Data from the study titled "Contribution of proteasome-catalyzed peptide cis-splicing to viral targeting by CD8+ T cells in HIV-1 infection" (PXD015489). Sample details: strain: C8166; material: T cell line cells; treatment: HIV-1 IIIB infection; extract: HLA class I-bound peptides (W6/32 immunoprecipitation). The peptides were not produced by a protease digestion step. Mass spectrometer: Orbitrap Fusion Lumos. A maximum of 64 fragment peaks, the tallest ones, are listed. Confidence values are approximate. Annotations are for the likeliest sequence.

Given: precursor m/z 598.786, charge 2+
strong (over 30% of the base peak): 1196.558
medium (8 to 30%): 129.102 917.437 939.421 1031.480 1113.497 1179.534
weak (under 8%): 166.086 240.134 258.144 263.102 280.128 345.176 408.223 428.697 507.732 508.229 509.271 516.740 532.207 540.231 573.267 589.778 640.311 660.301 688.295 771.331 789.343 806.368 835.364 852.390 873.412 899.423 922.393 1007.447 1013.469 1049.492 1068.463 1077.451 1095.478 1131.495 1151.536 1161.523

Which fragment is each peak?
y(1) = 166.086, b(2)-H2O = 240.134, b(2) = 258.144, y(2)-NH3 = 263.102, y(2) = 280.128, b(3) = 345.176, y(3) = 408.223, b(9)-NH3^2 = 507.732, y(4) = 509.271, b(5)-NH3 = 540.231, int. PDMTK = 573.267, prec-H2O^2 = 589.778, y(5) = 640.311, a(6) = 660.301, b(6) = 688.295, b(7)-H2O = 771.331, b(7) = 789.343, y(7)-NH3 = 835.364, y(7) = 852.390, b(8)-H2O = 899.423, b(8) = 917.437, y(8)-NH3 = 922.393, y(8) = 939.421, b(9)-H2O = 1013.469, b(9) = 1031.480, y(9) = 1068.463, prec = 1196.558

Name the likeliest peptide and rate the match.
  KESPDMTKNF: 99%